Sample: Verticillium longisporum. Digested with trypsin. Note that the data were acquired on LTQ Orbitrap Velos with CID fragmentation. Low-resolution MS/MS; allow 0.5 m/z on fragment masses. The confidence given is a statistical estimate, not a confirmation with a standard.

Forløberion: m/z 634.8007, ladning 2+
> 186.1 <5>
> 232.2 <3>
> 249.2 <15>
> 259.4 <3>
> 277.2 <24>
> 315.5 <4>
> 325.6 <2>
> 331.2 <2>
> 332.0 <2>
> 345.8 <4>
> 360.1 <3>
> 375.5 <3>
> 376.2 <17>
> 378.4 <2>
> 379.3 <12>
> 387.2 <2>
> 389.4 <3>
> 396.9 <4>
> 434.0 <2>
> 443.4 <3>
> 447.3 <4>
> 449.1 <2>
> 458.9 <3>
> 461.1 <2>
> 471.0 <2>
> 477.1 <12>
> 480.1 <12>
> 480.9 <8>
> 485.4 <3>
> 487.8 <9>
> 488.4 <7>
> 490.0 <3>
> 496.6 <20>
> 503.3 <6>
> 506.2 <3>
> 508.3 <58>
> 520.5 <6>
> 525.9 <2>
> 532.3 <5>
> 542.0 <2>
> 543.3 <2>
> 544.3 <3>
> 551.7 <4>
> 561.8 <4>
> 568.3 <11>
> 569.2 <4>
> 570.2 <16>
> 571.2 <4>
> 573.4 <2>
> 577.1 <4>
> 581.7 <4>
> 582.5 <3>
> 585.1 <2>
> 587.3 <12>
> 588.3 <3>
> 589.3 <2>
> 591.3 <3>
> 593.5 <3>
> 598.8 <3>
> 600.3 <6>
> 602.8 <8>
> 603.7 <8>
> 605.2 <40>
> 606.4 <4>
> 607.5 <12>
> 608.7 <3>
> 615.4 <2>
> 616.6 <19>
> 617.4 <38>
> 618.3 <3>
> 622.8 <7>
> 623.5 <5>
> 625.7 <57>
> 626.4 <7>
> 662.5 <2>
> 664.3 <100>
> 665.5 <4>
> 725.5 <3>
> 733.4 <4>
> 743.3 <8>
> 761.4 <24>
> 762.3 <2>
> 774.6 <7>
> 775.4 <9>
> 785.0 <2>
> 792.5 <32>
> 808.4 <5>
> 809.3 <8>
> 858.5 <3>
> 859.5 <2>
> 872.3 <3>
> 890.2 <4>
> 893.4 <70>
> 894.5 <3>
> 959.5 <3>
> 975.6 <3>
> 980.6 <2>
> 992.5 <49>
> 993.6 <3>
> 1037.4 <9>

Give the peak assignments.
664.3 y6
893.4 y8
508.3 y4
625.7 precursor-H2O++
992.5 y9
605.2 b5
792.5 y7
277.2 b2
761.4 b7
496.6 y9++
376.2 b3
249.2 a2
587.3 b5-H2O
477.1 b4
379.3 y3
607.5 y5
487.8 y9-H2O++
775.4 y7-NH3
1037.4 b9
743.3 b7-H2O
665.5 y6 iso1
606.4 b5 iso1
894.5 y8 iso1
993.6 y9 iso1
232.2 y2
762.3 b7 iso1
662.5 b6

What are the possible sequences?
1) FEVTQGVEM[Oxidation]GR, very strong